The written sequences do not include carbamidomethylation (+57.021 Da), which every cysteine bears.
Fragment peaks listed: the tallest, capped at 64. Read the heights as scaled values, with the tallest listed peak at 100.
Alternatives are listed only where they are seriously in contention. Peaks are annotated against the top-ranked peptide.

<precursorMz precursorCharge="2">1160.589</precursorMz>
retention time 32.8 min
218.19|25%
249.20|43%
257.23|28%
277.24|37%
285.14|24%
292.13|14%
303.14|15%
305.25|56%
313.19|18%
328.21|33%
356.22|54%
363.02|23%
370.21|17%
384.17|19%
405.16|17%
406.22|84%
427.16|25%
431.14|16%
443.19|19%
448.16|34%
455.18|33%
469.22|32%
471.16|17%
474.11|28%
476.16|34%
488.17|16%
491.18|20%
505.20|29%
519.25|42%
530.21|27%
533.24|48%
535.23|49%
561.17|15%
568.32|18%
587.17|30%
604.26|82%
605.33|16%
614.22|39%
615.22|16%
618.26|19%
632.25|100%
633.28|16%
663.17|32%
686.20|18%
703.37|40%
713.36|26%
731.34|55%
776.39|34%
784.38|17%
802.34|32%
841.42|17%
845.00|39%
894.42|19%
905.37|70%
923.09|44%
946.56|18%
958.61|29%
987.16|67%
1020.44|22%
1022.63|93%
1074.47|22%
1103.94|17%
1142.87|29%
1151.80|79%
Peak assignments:
- 218.19: y(2)
- 305.25: y(3)
- 406.22: y(4)
- 535.23: y(5)
- 663.17: y(6)
- 776.39: y(7)
- 905.37: y(8)
- 1020.44: y(9)
- 845.00: y(16)^2
- 894.42: y(17)^2
- 923.09: y(18)^2
- 958.61: y(19)^2
- 987.16: y(20)^2
- 1022.63: y(21)^2
- 1103.94: y(22)^2
- 277.24: b(2)
- 405.16: b(4)
- 476.16: b(5)
- 533.24: b(6)
- 632.25: b(7)
- 731.34: b(8)
- 802.34: b(9)
- 946.56: b(11)
- 1074.47: b(12)
- 614.22: b(7)-H2O
- 713.36: b(8)-H2O
- 784.38: b(9)-H2O
- 841.42: b(10)-H2O
- 249.20: a(2)
- 505.20: a(6)
- 604.26: a(7)
- 703.37: a(8)
- 1151.80: p-H2O^2
- 615.22: b(7)-H2O M+1
- 633.28: b(7) M+1
Interpretation: LYAGAGVVAGSKPEDELQETSAK (confidence 0.99)
Intensity explained: 68%
Backbone bonds with an ion: 19 of 22
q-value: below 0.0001
Order not shown by the fragments: G10-S11, P13-E14, A22-K23

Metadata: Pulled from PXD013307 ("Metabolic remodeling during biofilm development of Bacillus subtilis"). Taxon: Bacillus subtilis subsp. subtilis NCIB 3610 = ATCC 6051 = DSM 10. For digestion, trypsin was used. Acquired with HCD fragmentation. The fragment scans are low resolution (about ±0.5 m/z).